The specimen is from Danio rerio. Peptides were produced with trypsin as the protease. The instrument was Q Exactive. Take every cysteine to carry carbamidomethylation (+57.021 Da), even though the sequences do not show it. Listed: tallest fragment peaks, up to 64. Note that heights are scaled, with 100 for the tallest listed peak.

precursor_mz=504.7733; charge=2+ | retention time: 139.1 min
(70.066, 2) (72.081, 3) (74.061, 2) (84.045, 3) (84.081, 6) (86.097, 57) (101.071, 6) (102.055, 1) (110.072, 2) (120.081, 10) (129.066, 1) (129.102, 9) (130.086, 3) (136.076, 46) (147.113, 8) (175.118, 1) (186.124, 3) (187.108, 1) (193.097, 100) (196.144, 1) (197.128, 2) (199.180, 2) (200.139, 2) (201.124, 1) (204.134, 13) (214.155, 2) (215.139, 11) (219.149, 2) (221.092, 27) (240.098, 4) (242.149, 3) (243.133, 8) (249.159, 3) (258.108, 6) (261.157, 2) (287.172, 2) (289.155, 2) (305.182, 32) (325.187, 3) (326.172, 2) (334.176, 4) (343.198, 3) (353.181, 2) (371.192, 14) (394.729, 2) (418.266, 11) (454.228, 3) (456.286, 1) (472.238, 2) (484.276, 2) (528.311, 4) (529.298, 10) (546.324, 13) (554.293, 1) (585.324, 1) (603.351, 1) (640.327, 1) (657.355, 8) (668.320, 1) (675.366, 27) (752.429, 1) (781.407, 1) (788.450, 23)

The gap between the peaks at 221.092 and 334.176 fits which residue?
The observed gap, 113.084, agrees with the residue mass of leucine or isoleucine (L/I), 113.084.

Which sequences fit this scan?
GYLEQITGK (prob. 0.99)

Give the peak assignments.
74.061 imm. T | 84.045 imm. E-H2O | 84.081 imm. K-NH3 | 86.097 imm. L/I | 101.071 imm. Q | 102.055 imm. E | 129.102 y1-H2O | 130.086 y1-NH3 | 136.076 imm. Y | 147.113 y1 | 186.124 y2-H2O | 187.108 y2-NH3 | 193.097 a2 | 197.128 internal IT-H2O | 201.124 y4-NH3^2 | 204.134 y2 | 214.155 internal QI-CO | 215.139 internal IT | 221.092 b2 | 240.098 internal EQ-H2O | 242.149 internal QI | 243.133 internal LE | 258.108 internal EQ | 287.172 y3-H2O | 305.182 y3 | 325.187 internal QIT-H2O | 334.176 b3 | 343.198 internal QIT | 353.181 internal LEQ-H2O | 371.192 internal LEQ | 394.729 y7^2 | 418.266 y4 | 472.238 internal EQIT | 484.276 internal LEQI | 528.311 y5-H2O | 529.298 y5-NH3 | 546.324 y5 | 657.355 y6-H2O | 675.366 y6 | 788.450 y7